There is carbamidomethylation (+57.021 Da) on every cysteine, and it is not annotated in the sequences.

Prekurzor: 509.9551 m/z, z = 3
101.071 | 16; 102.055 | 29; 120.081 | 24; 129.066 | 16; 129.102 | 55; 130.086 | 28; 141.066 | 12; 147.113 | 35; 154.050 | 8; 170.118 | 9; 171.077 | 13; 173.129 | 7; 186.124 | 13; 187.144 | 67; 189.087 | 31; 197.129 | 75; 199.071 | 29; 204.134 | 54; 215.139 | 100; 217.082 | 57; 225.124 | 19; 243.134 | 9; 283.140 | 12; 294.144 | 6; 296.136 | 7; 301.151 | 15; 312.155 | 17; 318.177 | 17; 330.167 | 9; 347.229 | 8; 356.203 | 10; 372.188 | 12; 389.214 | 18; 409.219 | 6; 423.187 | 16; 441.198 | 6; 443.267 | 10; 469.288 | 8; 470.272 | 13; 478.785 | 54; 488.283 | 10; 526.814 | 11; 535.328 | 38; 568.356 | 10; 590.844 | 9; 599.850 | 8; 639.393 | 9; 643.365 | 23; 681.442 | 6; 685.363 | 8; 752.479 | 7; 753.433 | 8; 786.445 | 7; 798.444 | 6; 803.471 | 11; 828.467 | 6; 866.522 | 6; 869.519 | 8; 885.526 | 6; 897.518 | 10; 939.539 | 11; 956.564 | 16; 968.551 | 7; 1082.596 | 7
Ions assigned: 147.113 [y1 +K]; 204.134 [y2 +G]; 318.177 [y3 +N]; 389.214 [y4 +A]; 488.283 [y5 +V]; 885.526 [y8 +QRI]; 443.267 [y8 2+]; 956.564 [y9 +A]; 478.785 [y9 2+]; 535.328 [y10 2+ +I]; 599.850 [y11 2+ +E]; 643.365 [y12 2+ +S]; 243.134 [b2 +EL]; 330.167 [b3 +S]; 129.102 [y1-H2O]; 130.086 [y1-NH3]; 186.124 [y2-H2O]; 301.151 [y3-NH3]; 372.188 [y4-NH3]; 939.539 [y9-NH3]; 470.272 [y9-NH3 2+]; 526.814 [y10-NH3 2+]; 590.844 [y11-H2O 2+]; 225.124 [b2-H2O]; 312.155 [b3-H2O]; 441.198 [b4-H2O]; 102.055 [a1]; 215.139 [a2]; 189.087 [int. SE-CO]; 199.071 [int. SE-H2O]; 217.082 [int. SE]; 356.203 [int. AQR]; 469.288 [int. IAQR]; 101.071 [immonium Q]
Rank 1: ELSEIAQRIVANGK [almost certain]
Mods: none | Elemental formula: C65H114N20O22 | Calculated mass: 1526.8417 Da | Precursor error: +1.2 ppm | Species: Mus musculus | Neutral mass: 1526.843 Da

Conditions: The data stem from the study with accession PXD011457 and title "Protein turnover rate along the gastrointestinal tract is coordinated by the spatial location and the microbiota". Source organism: Mus musculus. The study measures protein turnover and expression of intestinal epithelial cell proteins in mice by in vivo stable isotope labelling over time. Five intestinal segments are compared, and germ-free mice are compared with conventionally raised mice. Sample conditions: fraction: SAX fraction pH 11. Enzyme used for proteolysis: trypsin. These are HCD spectra.